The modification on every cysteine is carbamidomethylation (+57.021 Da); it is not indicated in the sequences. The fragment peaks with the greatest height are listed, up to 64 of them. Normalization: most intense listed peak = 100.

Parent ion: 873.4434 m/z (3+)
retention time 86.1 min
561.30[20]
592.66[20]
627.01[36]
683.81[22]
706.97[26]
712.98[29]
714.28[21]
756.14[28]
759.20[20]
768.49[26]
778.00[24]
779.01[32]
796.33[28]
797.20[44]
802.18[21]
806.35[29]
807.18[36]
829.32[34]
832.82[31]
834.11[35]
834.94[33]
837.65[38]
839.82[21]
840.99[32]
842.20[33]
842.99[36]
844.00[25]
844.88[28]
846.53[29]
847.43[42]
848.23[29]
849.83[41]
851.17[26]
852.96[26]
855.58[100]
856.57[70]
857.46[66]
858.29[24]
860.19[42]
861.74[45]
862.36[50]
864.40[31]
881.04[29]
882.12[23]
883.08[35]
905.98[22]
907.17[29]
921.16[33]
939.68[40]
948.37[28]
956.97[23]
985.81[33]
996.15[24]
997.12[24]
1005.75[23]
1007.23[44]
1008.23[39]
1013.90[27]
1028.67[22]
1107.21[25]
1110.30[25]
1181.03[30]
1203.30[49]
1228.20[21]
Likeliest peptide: KEWPDLIGSLLNNMTQADSSASLK (probable, 90%)
Mods: none
Chemical formula: C113H184N30O39S
Precursor error: +1.0 ppm
Explained intensity: 14%
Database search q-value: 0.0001
Neutral mass: 2617.308 Da
Marked peaks:
  797.20 y15²⁺
  1181.03 y22²⁺
  939.68 b8
  806.35 b14²⁺
  921.16 b16²⁺
  956.97 b17²⁺
  1013.90 b18²⁺
  627.01 y12²⁺ or b11²⁺
  683.81 y13²⁺ or b12²⁺

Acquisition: Protease used: trypsin. Ions fragmented via CID. MS2 resolution: low (0.5 m/z tolerance).